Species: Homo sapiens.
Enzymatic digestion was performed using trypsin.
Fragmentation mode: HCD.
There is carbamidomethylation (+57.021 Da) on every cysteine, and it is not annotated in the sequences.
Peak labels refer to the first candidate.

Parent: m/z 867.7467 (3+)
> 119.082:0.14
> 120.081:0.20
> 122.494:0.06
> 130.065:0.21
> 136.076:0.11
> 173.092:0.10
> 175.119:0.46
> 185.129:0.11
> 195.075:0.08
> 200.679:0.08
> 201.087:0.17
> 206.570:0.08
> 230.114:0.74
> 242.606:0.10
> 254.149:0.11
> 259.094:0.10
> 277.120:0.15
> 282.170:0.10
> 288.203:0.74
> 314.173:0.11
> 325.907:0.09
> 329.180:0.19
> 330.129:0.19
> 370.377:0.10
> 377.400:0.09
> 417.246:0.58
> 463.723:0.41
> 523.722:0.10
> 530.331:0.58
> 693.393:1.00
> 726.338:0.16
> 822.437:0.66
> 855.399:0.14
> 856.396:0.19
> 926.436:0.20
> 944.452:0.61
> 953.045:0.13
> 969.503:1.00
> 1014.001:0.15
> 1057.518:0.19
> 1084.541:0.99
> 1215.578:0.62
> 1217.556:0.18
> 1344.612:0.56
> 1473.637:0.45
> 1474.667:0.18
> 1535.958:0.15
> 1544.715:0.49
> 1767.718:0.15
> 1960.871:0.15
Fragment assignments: y1 (175.119), y2 (288.203), y3 (417.246), y4 (530.331), y5 (693.393), y6 (822.437), y7 (969.503), y8 (1084.541), y9 (1215.578), y10 (1344.612), b2 (230.114), b3 (329.180), b9 (944.452), b10 (1057.518), b8-H2O (855.399), b9-H2O (926.436), internal TA (173.092), internal AL (185.129), internal AE (201.087), internal EE (259.094), internal FE (277.120), internal LAE (314.173), internal AEE (330.129), imm F (120.081), imm Y (136.076)
Sequence: TQVAADWTALAEEMDFEYLEIR - almost certain
Modifications: none | Formula: C116H173N27O39S | Mass error: +3.0 ppm | Matched intensity: 72% | Backbone bonds with an ion: 14 of 21 | Neutral mass: 2600.218 Da